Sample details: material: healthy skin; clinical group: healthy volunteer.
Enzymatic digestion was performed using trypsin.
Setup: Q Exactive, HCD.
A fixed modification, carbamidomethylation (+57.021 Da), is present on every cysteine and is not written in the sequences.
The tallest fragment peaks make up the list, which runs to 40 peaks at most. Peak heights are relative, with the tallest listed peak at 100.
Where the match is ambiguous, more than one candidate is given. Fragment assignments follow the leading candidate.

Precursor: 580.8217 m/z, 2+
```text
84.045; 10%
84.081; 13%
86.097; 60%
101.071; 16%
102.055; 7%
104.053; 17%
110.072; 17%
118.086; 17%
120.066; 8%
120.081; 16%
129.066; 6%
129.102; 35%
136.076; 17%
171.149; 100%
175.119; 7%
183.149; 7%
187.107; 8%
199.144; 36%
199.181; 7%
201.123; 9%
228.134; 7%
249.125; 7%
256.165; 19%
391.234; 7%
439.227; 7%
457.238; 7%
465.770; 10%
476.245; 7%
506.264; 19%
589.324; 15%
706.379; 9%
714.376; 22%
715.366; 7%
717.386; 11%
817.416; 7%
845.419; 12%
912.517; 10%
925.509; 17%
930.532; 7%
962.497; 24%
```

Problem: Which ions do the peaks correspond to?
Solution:
y1+: 118.086
y2+: 249.125
y4+: 506.264
y6+: 706.379
y9+: 962.497
b2+: 199.144
b3+: 256.165
b9+: 912.517
y7-NH3+: 817.416
a2+: 171.149
internal GA: 129.066
internal SL: 201.123
internal VGA: 228.134
imm E-H2O: 84.045
imm K-NH3: 84.081
imm L/I: 86.097
imm Q: 101.071
imm E: 102.055
imm M: 104.053

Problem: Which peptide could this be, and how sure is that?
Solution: VVGAQSLKEMV
Confidence in the match: 99%

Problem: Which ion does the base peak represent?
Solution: m/z 171.149 is a2+: the first 2 residues (VV), charge 1+, minus CO.